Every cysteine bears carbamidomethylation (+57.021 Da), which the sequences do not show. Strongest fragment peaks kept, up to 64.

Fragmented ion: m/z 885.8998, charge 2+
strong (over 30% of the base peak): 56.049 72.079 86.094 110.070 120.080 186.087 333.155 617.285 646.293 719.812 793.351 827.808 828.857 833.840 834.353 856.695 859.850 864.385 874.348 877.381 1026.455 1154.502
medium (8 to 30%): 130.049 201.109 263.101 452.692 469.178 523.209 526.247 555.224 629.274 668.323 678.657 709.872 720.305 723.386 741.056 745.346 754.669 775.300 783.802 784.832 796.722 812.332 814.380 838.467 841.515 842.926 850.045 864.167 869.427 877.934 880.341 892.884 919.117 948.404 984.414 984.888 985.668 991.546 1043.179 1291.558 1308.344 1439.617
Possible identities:
1. [Carbamyl]-AAFFHQGDWAAGMYR | 80%
Neutral mass: 1769.785 Da
Explained peaks: 110.07 = immonium H, 120.08 = immonium F, 186.09 = b2, 333.16 = b3, 526.25 = y4, 617.29 = b5, 646.29 = y11++, 668.32 = y6, 719.81 = y12++, 745.35 = b6, 784.83 = y13-NH3++, 793.35 = y13++, 828.86 = y14++, 877.38 = precursor-NH3++, 1026.46 = y9, 1154.50 = y10, 1291.56 = y11

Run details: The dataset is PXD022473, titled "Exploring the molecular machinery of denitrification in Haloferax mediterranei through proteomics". Material from Haloferax mediterranei ATCC 33500 was analysed. Sample details: strain: R-4 (ATCC 33500); material: membrane fraction (detergent micelles); genotype: wild type; treatment: anaerobic with 50 mM nitrate (denitrifying); time: 6 days anaerobic incubation; medium: 20% salt water with 0.5% yeast extract; extract: Triton X-100 solubilised membrane proteins; method: reversed-phase peptide LC, positive ESI QTOF, Auto MS/MS. The peptides result from digestion with trypsin. The method of fragmentation was CID.